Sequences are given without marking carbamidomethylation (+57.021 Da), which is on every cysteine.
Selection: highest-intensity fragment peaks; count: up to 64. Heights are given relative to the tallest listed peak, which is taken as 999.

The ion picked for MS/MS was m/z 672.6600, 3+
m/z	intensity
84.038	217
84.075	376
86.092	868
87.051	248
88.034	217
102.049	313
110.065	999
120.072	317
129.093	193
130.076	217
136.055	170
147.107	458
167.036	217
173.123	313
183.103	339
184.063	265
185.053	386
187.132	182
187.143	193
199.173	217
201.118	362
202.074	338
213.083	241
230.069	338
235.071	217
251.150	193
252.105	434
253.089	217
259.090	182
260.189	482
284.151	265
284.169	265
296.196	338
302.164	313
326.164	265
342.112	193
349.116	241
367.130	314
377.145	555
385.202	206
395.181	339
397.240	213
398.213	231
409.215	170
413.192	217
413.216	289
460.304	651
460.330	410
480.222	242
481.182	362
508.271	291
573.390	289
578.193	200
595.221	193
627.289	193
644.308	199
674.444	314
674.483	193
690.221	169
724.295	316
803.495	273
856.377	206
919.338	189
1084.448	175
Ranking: {"NDFLHNDNNEETISLIK": 0.99}
Modifications: none
Elemental formula: C86H134N24O32
Mass error: -0.7 ppm
Explained intensity: 16%
Precursor neutral mass: 2014.958 Da
Residues whose order the peaks leave open: N1-F3, L4-H5, N6-N9, L15-K17
Interpreted peaks:
84.038	217	n/a
84.075	376	n/a
86.092	868	n/a
87.051	248	n/a
88.034	217	n/a
102.049	313	n/a
110.065	999	n/a
120.072	317	n/a
129.093	193	n/a
130.076	217	n/a
136.055	170	n/a
147.107	458	n/a
167.036	217	n/a
173.123	313	n/a
183.103	339	n/a
184.063	265	n/a
185.053	386	n/a
187.132	182	n/a
187.143	193	y(3)++
199.173	217	n/a
201.118	362	n/a
202.074	338	n/a
213.083	241	n/a
230.069	338	n/a
235.071	217	n/a
251.150	193	n/a
252.105	434	n/a
253.089	217	n/a
259.090	182	n/a
260.189	482	n/a
284.151	265	n/a
284.169	265	n/a
296.196	338	n/a
302.164	313	n/a
326.164	265	n/a
342.112	193	n/a
349.116	241	n/a
367.130	314	n/a
377.145	555	b(3)
385.202	206	n/a
395.181	339	n/a
397.240	213	n/a
398.213	231	n/a
409.215	170	n/a
413.192	217	n/a
413.216	289	n/a
460.304	651	y(4)
460.330	410	n/a
480.222	242	n/a
481.182	362	n/a
508.271	291	n/a
573.390	289	y(5)
578.193	200	n/a
595.221	193	n/a
627.289	193	b(5)
644.308	199	n/a
674.444	314	y(6)
674.483	193	n/a
690.221	169	n/a
724.295	316	b(6)-NH3
803.495	273	y(7)
856.377	206	n/a
919.338	189	n/a
1084.448	175	b(9)

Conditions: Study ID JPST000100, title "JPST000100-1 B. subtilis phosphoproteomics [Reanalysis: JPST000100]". The sample analysed here came from Bacillus subtilis. Recorded for this sample: extract: phosphopeptide enrichment. Protease used: trypsin. Instrument for these spectra: TripleTOF 5600.